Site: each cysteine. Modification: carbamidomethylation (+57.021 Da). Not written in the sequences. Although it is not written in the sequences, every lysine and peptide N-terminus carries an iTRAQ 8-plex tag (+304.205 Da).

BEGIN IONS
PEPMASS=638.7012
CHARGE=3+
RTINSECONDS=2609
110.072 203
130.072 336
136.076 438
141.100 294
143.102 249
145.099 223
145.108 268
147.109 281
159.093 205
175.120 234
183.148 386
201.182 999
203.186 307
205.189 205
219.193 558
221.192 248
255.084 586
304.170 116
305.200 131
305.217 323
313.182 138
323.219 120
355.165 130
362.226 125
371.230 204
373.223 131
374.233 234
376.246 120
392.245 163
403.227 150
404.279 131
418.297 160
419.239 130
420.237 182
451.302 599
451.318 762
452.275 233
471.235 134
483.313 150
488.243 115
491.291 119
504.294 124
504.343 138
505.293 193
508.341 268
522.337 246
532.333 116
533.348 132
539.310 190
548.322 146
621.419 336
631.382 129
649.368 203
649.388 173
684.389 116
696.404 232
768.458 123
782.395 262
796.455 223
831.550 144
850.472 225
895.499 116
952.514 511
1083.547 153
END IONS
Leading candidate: FSWGLGMPIVAK
Match confidence: near certain
PTMs: only the fixed ones
Formula: C77[13C]14H144N20[15N]2O20S
Stretches of unproven order: W3-G4, P8-I9, V10-A11
Peaks accounted for:
| m/z | ion |
|---|---|
| 451.32 | y1 |
| 952.51 | b6 |
| 621.42 | y3 |
| 782.40 | b4 |
| 452.28 | b1 |
| 159.09 | W immonium |
| 539.31 | b2 |
| 1083.55 | b7 |
| 831.55 | y5 |
| 504.34 | y2-H2O |
| 895.50 | b5 |

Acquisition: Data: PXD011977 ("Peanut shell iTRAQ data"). The sample was obtained from Arachis hypogaea. The sample: run type: fraction series; material: shell; extract: high-pH reversed-phase peptide fraction; itraq channels: mixed treatment conditions. The digestion used trypsin. The mass spectrometer was TripleTOF 5600.